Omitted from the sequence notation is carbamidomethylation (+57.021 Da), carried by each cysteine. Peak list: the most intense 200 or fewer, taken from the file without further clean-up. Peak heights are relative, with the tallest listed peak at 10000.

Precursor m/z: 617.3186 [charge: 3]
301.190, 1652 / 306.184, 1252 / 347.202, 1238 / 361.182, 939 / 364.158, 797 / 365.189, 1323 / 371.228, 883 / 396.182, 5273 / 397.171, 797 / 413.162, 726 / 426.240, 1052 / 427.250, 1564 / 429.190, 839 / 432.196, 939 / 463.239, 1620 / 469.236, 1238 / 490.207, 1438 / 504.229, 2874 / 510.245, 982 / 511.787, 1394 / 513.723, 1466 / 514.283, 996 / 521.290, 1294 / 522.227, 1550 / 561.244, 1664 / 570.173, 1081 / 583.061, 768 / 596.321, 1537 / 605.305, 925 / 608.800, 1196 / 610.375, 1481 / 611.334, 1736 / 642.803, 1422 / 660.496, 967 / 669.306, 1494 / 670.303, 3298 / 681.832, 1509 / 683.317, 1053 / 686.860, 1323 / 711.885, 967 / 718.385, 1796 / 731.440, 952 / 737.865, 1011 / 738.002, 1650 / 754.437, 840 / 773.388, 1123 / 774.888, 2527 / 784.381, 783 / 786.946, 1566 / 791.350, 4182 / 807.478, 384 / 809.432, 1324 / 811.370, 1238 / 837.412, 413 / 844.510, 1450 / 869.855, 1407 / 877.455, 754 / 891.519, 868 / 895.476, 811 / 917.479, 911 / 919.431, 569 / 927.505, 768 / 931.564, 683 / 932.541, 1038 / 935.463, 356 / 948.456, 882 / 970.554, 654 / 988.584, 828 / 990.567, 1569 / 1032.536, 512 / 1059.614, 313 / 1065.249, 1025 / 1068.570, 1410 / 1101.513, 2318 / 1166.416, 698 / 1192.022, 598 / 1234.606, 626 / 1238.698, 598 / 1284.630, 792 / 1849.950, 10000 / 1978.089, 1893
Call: [Gln->pyro-Glu]-QGMKPEHAGSLIELAASK
Chance of being right: 90%
Formula: C80H132N22O26S
Calculated mass: 1848.9404 Da
Source protein: E3 ubiquitin-protein ligase UBR4 (Ubr4, A2AN08)
Location: 1061-1078
Organism: Mus musculus
Interpreted peaks: b7++ 396.182 | y14++ 711.885 | y7 731.440 | b14++ 737.865 | b15++ 773.388 | b7 791.350 | y8 844.510 | b9 919.431 | y9 931.564 | y10-H2O 970.554 | y10 988.584 | y11 1059.614 | b11-H2O 1101.513 | precursor 1849.950

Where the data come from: Sample source (organism): Mus musculus. Sample details: material: sperm from caudal epididymis; time: 8 weeks old; multiplexed genotypes: Tmem232 knockout and wild type. Proteins were digested with trypsin. These spectra were measured on timsTOF Pro. Fragment m/z values are singly charged equivalents where a charge could be assigned, and as recorded otherwise.